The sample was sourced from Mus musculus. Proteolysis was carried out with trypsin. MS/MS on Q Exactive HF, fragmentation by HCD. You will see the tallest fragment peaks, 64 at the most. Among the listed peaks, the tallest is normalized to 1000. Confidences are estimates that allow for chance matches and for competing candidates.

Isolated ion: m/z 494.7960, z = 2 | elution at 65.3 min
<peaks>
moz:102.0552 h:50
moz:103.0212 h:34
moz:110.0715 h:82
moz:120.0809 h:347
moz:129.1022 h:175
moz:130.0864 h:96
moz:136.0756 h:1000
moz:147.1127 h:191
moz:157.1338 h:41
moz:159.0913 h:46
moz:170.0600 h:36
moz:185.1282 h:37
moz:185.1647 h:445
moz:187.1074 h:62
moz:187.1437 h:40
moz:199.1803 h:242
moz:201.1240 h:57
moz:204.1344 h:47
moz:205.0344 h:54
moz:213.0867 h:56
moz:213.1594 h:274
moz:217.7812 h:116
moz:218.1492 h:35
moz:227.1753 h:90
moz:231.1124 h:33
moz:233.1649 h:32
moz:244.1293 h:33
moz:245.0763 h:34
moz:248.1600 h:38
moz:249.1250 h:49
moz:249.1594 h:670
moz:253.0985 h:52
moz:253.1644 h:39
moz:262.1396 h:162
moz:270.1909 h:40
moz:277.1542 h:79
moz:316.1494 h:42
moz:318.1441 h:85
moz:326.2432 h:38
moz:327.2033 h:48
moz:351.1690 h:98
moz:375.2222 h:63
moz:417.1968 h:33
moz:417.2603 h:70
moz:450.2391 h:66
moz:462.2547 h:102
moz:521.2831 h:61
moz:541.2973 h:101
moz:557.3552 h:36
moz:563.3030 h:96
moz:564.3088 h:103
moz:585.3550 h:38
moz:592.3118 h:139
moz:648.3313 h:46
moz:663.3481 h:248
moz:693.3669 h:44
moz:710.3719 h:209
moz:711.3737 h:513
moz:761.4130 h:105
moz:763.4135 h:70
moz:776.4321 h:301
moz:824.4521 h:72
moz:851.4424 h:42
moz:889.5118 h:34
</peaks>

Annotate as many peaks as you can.
147.1127: y1, 248.1600: y2, 351.1690: y3, 450.2391: y4, 592.3118: y6, 663.3481: y7, 776.4321: y8, 889.5118: y9, 213.1594: b2, 326.2432: b3, 129.1022: y1-18, 130.0864: y1-17, 185.1647: a2, 327.2033: int(LAAA)

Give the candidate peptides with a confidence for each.
VLLAAAVCTK
Probability correct: 99%

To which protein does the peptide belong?
Coatomer subunit delta (Arcn1, Q5XJY5), residues 2 to 11.

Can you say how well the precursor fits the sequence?
Computed m/z 494.7966, giving -1.3 ppm error.